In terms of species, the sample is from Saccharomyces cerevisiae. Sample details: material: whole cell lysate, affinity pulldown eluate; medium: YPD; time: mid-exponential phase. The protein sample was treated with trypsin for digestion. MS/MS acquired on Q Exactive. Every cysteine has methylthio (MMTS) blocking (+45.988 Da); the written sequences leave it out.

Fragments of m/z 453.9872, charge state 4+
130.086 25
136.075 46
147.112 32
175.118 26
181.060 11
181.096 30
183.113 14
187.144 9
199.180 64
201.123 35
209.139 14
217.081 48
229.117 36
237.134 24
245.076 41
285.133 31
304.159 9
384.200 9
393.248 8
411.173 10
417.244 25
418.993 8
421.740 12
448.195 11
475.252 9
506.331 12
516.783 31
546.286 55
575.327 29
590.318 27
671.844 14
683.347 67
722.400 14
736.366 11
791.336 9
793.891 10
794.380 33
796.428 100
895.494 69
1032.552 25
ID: ILDEYFHVLHELER
Confidence: confident, 99%
Alternatives: none
Chemical formula: C84H125N21O24
Precursor error: -0.5 ppm
Explained intensity: 76%
Cleavages seen: 12 of 13
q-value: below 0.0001
Protein: SIT4-associating protein SAP155 (SAP155, P43612)
Protein positions: 18-31
Order not shown by the fragments: none
Labelled peaks:
y6	796.428
y7	895.494
y5	683.347
a2	199.180
y4	546.286
int. DE-CO	217.081
immonium Y	136.075
int. DE	245.076
int. LD	229.117
int. LD-CO	201.123
y8^2+	516.783
int. FH	285.133
y9^2+	590.318
y1	175.118
y8	1032.552
y3	417.244
int. HV	237.134
int. HV-CO	209.139
y10^2+	671.844
y11^2+	736.366
int. YFH	448.195
y12^2+	793.891
y2	304.159
int. FHV	384.200